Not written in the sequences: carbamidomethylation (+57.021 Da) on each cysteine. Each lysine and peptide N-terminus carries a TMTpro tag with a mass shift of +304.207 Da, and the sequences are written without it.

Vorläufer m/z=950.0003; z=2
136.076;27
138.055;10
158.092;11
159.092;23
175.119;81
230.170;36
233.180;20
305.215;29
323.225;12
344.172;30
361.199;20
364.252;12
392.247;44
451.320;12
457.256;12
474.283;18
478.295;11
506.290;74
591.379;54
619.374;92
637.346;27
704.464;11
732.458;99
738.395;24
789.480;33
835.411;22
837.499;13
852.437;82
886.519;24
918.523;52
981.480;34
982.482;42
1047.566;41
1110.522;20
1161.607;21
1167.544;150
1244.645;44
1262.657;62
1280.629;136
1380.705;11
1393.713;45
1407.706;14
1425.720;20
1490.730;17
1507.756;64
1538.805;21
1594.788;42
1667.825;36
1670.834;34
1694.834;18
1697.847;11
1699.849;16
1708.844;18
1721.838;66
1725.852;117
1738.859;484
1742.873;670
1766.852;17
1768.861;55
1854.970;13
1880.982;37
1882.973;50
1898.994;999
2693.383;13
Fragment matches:
136.076 imm Y
158.092 y1-NH3
159.092 imm W
175.119 y1
305.215 cleaved tag
344.172 y2-NH3
361.199 y2
364.252 a1
392.247 b1
457.256 y3-NH3
474.283 y3
478.295 a2
506.290 b2
591.379 a3
619.374 b3
637.346 y4
704.464 a4
732.458 b4
738.395 y5
789.480 b5
835.411 y6-NH3
852.437 y6
918.523 b6
981.480 y7
982.482 y7 isotope
1047.566 b7
1110.522 y8
1161.607 b8
1167.544 y9
1244.645 b9-H2O
1262.657 b9
1280.629 y10
1393.713 y11
1407.706 b10-H2O
1425.720 b10
1490.730 y12-NH3
1507.756 y12
1538.805 b11
1898.994 parent
Likeliest peptide: SNILGEENTYLWR
Match confidence: confident
Other possibilities: none
PTMs: only the fixed ones
Elemental formula: C79[13C]7H132N20[15N]2O26
Explained intensity: 59%
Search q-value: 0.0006
Protein: Solute carrier family 25 member 3 (Slc25a3, P16036)
Protein positions: 143-155
Species: Rattus norvegicus
Order taken from the database: none

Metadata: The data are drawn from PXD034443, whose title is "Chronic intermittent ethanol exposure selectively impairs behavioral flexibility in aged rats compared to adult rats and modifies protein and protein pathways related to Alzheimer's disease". Taxonomy: Rattus norvegicus. The digest was prepared with trypsin. Data were collected on Q Exactive HF.